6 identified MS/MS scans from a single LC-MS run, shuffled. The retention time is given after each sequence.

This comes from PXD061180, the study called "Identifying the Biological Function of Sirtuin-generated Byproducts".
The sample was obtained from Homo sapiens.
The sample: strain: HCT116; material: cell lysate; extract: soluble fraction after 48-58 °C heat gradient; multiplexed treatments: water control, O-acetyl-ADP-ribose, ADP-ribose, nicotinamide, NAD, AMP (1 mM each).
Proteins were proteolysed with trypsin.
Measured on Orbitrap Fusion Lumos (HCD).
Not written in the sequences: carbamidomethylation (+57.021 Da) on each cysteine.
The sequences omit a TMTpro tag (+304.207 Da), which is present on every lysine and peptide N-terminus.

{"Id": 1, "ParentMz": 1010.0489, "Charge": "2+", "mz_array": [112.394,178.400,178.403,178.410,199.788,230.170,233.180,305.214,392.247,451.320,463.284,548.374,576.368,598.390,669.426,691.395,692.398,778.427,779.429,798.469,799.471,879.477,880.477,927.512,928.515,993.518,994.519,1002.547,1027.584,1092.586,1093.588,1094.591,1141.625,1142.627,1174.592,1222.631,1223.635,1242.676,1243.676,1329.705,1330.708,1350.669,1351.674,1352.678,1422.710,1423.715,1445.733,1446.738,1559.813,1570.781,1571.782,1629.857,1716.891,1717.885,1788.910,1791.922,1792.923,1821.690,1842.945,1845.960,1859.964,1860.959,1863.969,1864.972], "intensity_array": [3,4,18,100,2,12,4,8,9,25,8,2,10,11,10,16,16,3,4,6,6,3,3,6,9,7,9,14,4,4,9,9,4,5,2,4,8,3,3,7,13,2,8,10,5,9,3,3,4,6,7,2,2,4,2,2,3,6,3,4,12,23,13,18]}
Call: SALDSTNVEEAFK (99%)
Annotation: y(1) = 451.320 | y(2) = 598.390 | y(3) = 669.426 | y(4) = 798.469 | y(5) = 927.512 | b(1) = 392.247 | b(2) = 463.284 | b(3) = 576.368 | b(4) = 691.395 | b(5) = 778.427 | b(6) = 879.477 | b(7) = 993.518 | b(8) = 1092.586 | b(10) = 1350.669 | a(3) = 548.374 | tag ion = 305.214 | y(4) M+1 = 799.471 | b(6) M+1 = 880.477
RT (min): 48.1

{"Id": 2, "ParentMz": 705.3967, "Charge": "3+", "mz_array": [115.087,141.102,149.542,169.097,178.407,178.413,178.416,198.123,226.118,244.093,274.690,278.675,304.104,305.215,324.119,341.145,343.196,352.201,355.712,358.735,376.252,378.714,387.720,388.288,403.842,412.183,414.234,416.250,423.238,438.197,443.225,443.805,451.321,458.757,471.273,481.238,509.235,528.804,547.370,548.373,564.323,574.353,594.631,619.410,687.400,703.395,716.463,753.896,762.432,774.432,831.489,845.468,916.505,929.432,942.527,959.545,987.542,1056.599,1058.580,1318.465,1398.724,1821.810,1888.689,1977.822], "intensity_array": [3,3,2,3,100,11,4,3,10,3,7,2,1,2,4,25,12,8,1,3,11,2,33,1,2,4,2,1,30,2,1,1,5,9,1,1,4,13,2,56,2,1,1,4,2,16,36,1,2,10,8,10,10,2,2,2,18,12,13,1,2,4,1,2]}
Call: APTEAAAAAPQDPAPK (99%)
Annotation: y(1) = 451.321 | y(2) = 548.373 | y(2)++ = 274.690 | y(3) = 619.410 | y(4) = 716.463 | y(4)++ = 358.735 | y(5) = 831.489 | y(5)++ = 416.250 | y(6) = 959.545 | y(7) = 1056.599 | y(7)++ = 528.804 | y(8)++ = 564.323 | b(1) = 376.252 | b(3) = 574.353 | b(4) = 703.395 | b(5) = 774.432 | b(6) = 845.468 | b(7) = 916.505 | b(8) = 987.542 | b(9) = 1058.580 | b(12) = 1398.724 | y(6)-NH3 = 942.527 | y(6)-H2O++ = 471.273 | int AP-CO = 141.102 | int AP = 169.097 | int PQ-CO = 198.123 | int PQ = 226.118 | int QD = 244.093 | int PQD = 341.145 | int APQD = 412.183 | int PQDP = 438.197 | int PQDPA = 509.235 | tag ion = 305.215
RT (min): 19.1

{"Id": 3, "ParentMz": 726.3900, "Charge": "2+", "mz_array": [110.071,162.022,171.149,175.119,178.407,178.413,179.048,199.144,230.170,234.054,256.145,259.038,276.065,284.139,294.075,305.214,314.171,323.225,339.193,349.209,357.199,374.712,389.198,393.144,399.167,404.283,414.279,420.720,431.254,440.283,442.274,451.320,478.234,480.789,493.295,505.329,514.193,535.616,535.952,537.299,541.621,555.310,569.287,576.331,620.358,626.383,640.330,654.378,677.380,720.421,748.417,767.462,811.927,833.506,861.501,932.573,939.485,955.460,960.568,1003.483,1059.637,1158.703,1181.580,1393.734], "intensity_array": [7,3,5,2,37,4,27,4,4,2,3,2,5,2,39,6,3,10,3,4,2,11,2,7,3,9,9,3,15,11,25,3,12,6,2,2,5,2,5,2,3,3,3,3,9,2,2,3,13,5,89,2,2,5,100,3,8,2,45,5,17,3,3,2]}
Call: VTDGALVVVDC (99%)
Annotation: y(1) = 179.048 | y(2) = 294.075 | y(3) = 393.144 | b(1) = 404.283 | b(2) = 505.329 | b(3) = 620.358 | b(4) = 677.380 | b(5) = 748.417 | b(6) = 861.501 | b(7) = 960.568 | b(8) = 1059.637 | b(9) = 1158.703 | y(2)-H2O = 276.065 | a(5) = 720.421 | a(6) = 833.506 | a(7) = 932.573 | int VV-CO = 171.149 | int VV = 199.144 | int VVD = 314.171 | tag ion = 305.214
RT (min): 56.3

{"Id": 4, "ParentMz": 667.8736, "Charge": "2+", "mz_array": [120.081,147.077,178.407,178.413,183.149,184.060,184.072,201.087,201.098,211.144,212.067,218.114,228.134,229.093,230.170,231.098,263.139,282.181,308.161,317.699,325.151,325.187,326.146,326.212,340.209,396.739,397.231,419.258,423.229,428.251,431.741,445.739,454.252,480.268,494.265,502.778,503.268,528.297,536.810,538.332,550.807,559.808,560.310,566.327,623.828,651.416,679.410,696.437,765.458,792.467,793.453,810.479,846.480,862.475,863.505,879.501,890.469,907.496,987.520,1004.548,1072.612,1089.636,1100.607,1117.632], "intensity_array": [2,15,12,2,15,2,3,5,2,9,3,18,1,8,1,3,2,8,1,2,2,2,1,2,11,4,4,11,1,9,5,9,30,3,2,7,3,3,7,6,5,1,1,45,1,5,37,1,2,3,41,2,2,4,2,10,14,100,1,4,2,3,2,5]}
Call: NFINNPLAQ (99%)
Annotation: y(1) = 147.077 | y(2) = 218.114 | y(4) = 428.251 | b(1) = 419.258 | b(2) = 566.327 | b(3) = 679.410 | b(4) = 793.453 | b(5) = 907.496 | b(6) = 1004.548 | b(7) = 1117.632 | y(2)-NH3 = 201.087 | b(5)-NH3 = 890.469 | b(6)-NH3 = 987.520 | b(7)-NH3 = 1100.607 | a(2) = 538.332 | a(3) = 651.416 | a(4) = 765.458 | a(5) = 879.501 | a(7) = 1089.636 | int PL-CO = 183.149 | int NN-CO = 201.098 | int PL = 211.144 | int IN = 228.134 | int NN = 229.093 | int PLA = 282.181 | int NPL = 325.187 | int NNP = 326.146 | F immonium = 120.081
RT (min): 55.9

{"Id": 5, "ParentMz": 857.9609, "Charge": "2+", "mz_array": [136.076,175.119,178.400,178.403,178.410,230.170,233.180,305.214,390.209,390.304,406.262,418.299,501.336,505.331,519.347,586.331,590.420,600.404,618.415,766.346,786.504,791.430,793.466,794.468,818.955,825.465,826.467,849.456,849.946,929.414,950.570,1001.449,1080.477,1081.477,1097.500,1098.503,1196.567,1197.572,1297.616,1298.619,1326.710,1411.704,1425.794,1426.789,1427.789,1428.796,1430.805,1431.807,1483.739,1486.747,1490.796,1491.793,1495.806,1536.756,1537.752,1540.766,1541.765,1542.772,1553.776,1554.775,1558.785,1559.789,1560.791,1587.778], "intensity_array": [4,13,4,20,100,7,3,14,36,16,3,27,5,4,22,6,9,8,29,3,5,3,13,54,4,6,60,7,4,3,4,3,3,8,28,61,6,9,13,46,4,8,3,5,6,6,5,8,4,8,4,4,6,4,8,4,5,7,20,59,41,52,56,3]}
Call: ITVPAYFNDSQR (99%)
Annotation: y(1) = 175.119 | y(3) = 390.209 | y(6) = 766.346 | y(7) = 929.414 | y(9) = 1097.500 | y(10) = 1196.567 | y(11) = 1297.616 | b(1) = 418.299 | b(2) = 519.347 | b(3) = 618.415 | b(5) = 786.504 | y(9)-NH3 = 1080.477 | b(2)-H2O = 501.336 | b(3)-H2O = 600.404 | a(1) = 390.304 | a(3) = 590.420 | Y immonium = 136.076 | tag ion = 305.214
RT (min): 48.2

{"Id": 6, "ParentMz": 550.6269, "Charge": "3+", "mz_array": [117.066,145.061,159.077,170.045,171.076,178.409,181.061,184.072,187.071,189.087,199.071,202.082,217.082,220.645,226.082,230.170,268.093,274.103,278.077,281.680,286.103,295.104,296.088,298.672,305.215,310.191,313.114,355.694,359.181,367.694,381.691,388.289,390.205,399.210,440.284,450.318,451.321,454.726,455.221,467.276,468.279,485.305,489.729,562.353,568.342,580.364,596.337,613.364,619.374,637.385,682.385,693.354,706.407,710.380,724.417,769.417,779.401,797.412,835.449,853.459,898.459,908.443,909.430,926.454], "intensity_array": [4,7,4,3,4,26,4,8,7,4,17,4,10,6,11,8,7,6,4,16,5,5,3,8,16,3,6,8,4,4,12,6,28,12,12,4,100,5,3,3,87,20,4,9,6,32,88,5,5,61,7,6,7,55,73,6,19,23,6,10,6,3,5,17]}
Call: YQNSESGEK (99%)
Annotation: y(1) = 451.321 | y(2) = 580.364 | y(3) = 637.385 | y(4) = 724.417 | y(5) = 853.459 | b(1) = 468.279 | b(2) = 596.337 | b(3) = 710.380 | b(4) = 797.412 | b(5) = 926.454 | y(2)-H2O = 562.353 | y(2)-H2O++ = 281.680 | y(3)-H2O = 619.374 | y(3)-H2O++ = 310.191 | y(4)-H2O = 706.407 | y(5)-H2O = 835.449 | b(3)-NH3 = 693.354 | b(4)-H2O = 779.401 | b(5)-H2O = 908.443 | b(5)-NH3 = 909.430 | a(1) = 440.284 | a(2) = 568.342 | a(3) = 682.385 | a(4) = 769.417 | a(5) = 898.459 | int SG-CO = 117.066 | int SG = 145.061 | int GE-CO = 159.077 | int NS-H2O = 184.072 | int GE = 187.071 | int SE-CO = 189.087 | int SE-H2O = 199.071 | int NS = 202.082 | int SE = 217.082 | int ESG = 274.103 | tag ion = 305.215
RT (min): 10.0